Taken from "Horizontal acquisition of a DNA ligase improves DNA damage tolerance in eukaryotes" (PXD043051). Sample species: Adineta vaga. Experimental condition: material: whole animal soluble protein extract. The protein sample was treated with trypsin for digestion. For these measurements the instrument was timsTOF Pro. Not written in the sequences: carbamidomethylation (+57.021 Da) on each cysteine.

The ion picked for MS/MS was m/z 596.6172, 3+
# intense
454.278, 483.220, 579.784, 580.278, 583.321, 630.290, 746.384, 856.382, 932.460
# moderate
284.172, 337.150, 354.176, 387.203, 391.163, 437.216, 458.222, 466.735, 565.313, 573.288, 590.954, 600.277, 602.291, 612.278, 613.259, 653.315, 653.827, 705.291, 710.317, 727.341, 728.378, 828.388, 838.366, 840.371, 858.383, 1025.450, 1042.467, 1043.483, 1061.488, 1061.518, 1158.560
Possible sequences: {"[Glu->pyro-Glu]-EKNEFPEWYEGLHK": "75%", "something else": "25%"}
Neutral mass: 1786.830 Da
Fragment annotation: 284.17 = y2 | 454.28 = y4 | 583.32 = y5 | 746.38 = y6 | 932.46 = y7 | 466.74 = y7(2+) | 1158.56 = y9 | 579.78 = y9(2+) | 653.32 = y10(2+) | 354.18 = b3 | 483.22 = b4 | 630.29 = b5 | 727.34 = b6 | 856.38 = b7 | 1042.47 = b8 | 565.31 = y5-H2O | 728.38 = y6-H2O | 458.22 = y7-NH3(2+) | 337.15 = b3-NH3 | 612.28 = b5-H2O | 613.26 = b5-NH3 | 710.32 = b6-NH3 | 838.37 = b7-H2O | 602.29 = a5 | 828.39 = a7 | 391.16 = int. NEF | 437.22 = int. EGLH | 705.29 = int. PEWYE